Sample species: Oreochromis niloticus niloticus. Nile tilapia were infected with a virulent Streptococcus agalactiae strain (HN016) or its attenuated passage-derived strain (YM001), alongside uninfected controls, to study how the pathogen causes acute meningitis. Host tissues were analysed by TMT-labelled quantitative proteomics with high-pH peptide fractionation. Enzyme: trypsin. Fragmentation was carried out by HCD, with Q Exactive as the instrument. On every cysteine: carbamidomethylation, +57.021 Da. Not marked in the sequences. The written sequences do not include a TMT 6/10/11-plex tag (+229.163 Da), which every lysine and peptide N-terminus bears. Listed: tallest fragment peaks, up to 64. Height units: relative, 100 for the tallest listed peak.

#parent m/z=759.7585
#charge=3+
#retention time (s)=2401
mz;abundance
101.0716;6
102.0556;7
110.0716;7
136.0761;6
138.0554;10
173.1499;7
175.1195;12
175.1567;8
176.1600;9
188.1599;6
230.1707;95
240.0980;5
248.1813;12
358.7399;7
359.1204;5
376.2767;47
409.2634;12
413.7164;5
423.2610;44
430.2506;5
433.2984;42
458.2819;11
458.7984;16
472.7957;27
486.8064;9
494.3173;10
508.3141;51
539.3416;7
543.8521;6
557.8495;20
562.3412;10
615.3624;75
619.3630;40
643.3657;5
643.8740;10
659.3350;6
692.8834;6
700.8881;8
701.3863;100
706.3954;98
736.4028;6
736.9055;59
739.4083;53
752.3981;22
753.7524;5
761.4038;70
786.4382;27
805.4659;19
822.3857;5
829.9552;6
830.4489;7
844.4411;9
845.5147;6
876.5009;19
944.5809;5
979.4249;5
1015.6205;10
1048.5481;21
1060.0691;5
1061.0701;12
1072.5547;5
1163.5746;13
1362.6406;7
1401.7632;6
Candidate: KEEVAVN[+0.9840]GDAVSGEGK
Confidence: 0.99
PTMs: deamidation on N7
Chemical formula: C89[13C]12H168N21[15N]3O34
Monoisotopic mass: 2276.2468 Da
Precursor error: +3.0 ppm
Matched intensity: 68%
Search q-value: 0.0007
Source protein: Glutamine--tRNA ligase (QARS1, A0A669EGU5)
Position in protein: 204-219
Organism: Oreochromis niloticus
Measured neutral mass: 2276.254 Da
Peak assignments:
- y1, 376.2767
- y2, 433.2984
- y3, 562.3412
- y4, 619.3630
- y5, 706.3954
- y6, 805.4659
- y7, 876.5009
- y9, 1048.5481
- y10, 1163.5746
- b2++, 358.7399
- b3, 845.5147
- b3++, 423.2610
- b4, 944.5809
- b4++, 472.7957
- b5, 1015.6205
- b5++, 508.3141
- b6++, 557.8495
- b7++, 615.3624
- b8++, 643.8740
- b9, 1401.7632
- b9++, 701.3863
- b10++, 736.9055
- b11++, 786.4382
- b12++, 829.9552
- parent-H2O+++, 753.7524
- N[+0.9840]GDA internal, 359.1204
- Imm-E, 102.0556
- whole tag, 230.1707